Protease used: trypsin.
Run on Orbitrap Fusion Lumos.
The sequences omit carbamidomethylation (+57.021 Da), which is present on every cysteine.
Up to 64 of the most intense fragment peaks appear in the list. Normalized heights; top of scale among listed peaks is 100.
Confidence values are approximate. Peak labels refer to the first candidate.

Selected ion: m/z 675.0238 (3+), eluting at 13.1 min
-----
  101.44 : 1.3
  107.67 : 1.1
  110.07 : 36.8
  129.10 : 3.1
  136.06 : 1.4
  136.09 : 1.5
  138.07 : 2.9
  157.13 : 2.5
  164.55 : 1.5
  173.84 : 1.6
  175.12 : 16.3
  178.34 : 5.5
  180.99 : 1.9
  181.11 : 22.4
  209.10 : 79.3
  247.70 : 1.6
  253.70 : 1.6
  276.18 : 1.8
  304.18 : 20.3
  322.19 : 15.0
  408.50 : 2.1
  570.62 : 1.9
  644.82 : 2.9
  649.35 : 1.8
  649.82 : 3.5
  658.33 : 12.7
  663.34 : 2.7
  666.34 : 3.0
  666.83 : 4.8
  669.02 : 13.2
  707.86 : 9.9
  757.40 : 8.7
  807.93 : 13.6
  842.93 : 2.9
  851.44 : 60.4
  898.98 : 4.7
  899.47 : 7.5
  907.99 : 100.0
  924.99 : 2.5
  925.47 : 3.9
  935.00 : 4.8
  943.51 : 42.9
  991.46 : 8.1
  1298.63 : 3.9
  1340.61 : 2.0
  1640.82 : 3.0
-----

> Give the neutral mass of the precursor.
2022.050 Da, from (m/z − 1.00728) × 3.

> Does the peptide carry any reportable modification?
Modifications to report: none.

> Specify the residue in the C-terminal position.
Arginine, i.e. R.

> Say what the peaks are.
175.12 = y1 +R, 991.46 = y9, 658.33 = y12^2 +PAR, 707.86 = y13^2 +V, 757.40 = y14^2 +V, 807.93 = y15^2 +T, 851.44 = y16^2 +S, 907.99 = y17^2 +I, 943.51 = y18^2 +A, 209.10 = b2 +HA, 322.19 = b3 +I, 924.99 = b18^2, 1298.63 = y12-NH3, 649.82 = y12-NH3^2, 842.93 = y16-NH3^2, 898.98 = y17-H2O^2, 899.47 = y17-NH3^2, 935.00 = y18-NH3^2, 304.18 = b3-H2O, 181.11 = a2, 669.02 = prec-H2O^3, 110.07 = imm(H)

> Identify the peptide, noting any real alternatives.
1. HAISTVVPARPVSHHSGDR (99%)

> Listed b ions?
b2, b3 and b18.

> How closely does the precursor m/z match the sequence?
The calculated value is m/z 675.0242, and the resulting error is -0.6 ppm.